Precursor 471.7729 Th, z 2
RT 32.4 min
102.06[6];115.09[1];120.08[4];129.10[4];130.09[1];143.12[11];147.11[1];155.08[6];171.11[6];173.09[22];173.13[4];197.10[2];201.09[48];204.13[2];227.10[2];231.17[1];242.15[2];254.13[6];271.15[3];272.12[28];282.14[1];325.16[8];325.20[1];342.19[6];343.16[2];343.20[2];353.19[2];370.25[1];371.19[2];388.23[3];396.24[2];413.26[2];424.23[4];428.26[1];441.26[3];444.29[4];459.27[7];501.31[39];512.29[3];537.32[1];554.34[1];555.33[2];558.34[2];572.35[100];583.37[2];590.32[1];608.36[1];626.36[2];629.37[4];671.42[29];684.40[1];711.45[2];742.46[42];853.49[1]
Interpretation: AEAVAGGRVL (very high, 99%)
PTMs: none
Theoretical neutral mass: 941.5294 Da
Share of listed intensity explained: 80%
Backbone bonds with an ion: 6 of 9
From protein: SUMO-activating enzyme subunit 2 (UBA2, Q9UBT2)
Location: 12-21
Residues the ladder does not order: A1-E2, G7-R8, V9-L10
Fragment ions:
- y6, 572.35
- b2, 201.09
- y8, 742.46
- y5, 501.31
- y7, 671.42
- b3, 272.12
- a2, 173.09
- internal AV-CO, 143.12
- internal AGGR, 342.19
- immonium E, 102.06
- internal AV, 171.11
- y4, 444.29
- internal GGR, 271.15
- a4, 343.20
- internal AVA, 242.15
- y6-NH3, 555.33
- b4, 371.19
- y3-NH3, 370.25
- y9-H2O, 853.49
- y2, 231.17

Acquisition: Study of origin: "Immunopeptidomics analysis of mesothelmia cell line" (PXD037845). Origin (species): Homo sapiens. Proteolytic digestion was not part of the sample preparation. Tandem mass spectra were obtained on Orbitrap Fusion.